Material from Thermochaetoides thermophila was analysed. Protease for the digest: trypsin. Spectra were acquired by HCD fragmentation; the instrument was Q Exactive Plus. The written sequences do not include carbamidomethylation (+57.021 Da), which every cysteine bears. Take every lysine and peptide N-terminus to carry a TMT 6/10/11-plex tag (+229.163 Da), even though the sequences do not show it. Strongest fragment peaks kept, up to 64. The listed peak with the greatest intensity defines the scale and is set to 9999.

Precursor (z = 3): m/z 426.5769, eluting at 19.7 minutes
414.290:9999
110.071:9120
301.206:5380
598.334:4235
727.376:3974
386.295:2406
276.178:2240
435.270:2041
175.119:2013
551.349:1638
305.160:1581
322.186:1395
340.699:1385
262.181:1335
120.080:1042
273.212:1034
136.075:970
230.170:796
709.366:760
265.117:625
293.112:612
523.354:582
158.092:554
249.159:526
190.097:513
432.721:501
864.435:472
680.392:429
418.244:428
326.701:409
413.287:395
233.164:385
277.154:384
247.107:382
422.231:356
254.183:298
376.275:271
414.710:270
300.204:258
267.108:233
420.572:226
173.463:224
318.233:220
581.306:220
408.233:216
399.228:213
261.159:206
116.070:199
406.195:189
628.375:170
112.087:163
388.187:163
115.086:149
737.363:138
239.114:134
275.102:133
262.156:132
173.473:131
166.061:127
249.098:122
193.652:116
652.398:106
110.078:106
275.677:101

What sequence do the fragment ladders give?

The neutral mass of the precursor (m/z 426.5769, 3+) is 1276.709 Da.

y series from the C-terminal end, starting value H2O + H+ (19.018):
y1 175.119: +156.101 = R
y2 322.186: +147.067 = F
y3 435.270: +113.084 = L/I
y4 598.334: +163.064 = Y
y5 727.376: +129.042 = E
y6 864.435: +137.059 = H
Subtract the last y ion from the whole peptide (MH+): 413.28 = a gap (could be A + L/I, after taking off the terminal +229.16, in either order)

b-ion series, N-terminus onward, starting at 1.007 (a proton):
b1 301.206: +300.199 = A with the terminal +229.16
b2 414.290: +113.084 = L/I
b3 551.349: +137.059 = H
b4 680.392: +129.043 = E

So the match is AIHEYLFR, and its mass works out to 1276.713 Da. The steps do not tell L from I, so the letters chosen there are not shown by the ladders.

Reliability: secure
Ions assigned:
110.071	imm(H)
112.087	imm(R-NH3)
120.080	imm(F)
136.075	imm(Y)
158.092	y1-NH3
175.119	y1
230.170	cleaved tag
233.164	internal LF-CO
239.114	internal HE-CO
249.098	internal HE-H2O
249.159	internal YL-CO
261.159	internal LF
265.117	internal EY-CO
267.108	internal HE
273.212	a1
275.102	internal EY-H2O
276.178	b3 2+
277.154	internal YL
293.112	internal EY
301.206	b1
305.160	y2-NH3
322.186	y2
340.699	b4 2+
386.295	a2
388.187	internal EYL-H2O
406.195	internal EYL
414.290	b2
418.244	y3-NH3
420.572	precursor-H2O 3+
422.231	b5 2+
432.721	y6 2+
435.270	y3
523.354	a3
551.349	b3
581.306	y4-NH3
598.334	y4
652.398	a4
680.392	b4
709.366	y5-H2O
727.376	y5
864.435	y6